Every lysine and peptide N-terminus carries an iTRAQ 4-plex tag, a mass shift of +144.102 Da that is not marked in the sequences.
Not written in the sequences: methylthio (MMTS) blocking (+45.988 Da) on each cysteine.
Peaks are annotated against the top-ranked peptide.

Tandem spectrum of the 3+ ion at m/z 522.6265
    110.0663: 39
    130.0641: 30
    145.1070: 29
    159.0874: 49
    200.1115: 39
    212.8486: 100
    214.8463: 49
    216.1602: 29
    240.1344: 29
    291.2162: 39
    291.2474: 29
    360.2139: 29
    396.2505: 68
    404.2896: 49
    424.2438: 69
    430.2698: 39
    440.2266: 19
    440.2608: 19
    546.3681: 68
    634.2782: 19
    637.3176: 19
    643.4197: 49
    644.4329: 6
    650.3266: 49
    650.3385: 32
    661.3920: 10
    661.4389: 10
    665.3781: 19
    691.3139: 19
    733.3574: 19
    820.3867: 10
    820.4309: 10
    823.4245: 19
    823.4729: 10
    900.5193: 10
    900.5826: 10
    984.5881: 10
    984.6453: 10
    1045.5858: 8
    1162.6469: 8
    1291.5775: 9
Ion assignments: {"y1 +K": 291.22, "y4 +AAI": 546.37, "y5 +P": 643.42, "y8 +EWS": 1045.59, "b3 +AAH": 424.24, "b5 +PE": 650.34, "a3": 396.25, "internal PAA": 240.13}
Putative peptide: AAHPEWSPAAIK
Estimated confidence: 0.99
Modified residues: only the fixed ones; Chemical formula: C67[13C]6H112N18[15N]2O18; Theoretical neutral mass: 1564.8605 Da; Explained intensity: 31%; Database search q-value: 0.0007; Measured neutral mass: 1564.858 Da; Order taken from the database: A1-H3, W6-S7, A9-I11

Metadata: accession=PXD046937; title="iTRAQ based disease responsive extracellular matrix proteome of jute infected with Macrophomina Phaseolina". The sample material stems from Corchorus olitorius. Recorded for this sample: run type: fraction series; material: seedling extracellular matrix; extract: CaCl2-extracted cell wall proteins; itraq mix: uninfected control (114), Macrophomina phaseolina infected 24 h (115), 48 h (116), 96 h (117); fraction: SCX fraction 4. Protease: trypsin. The data come from TripleTOF 6600.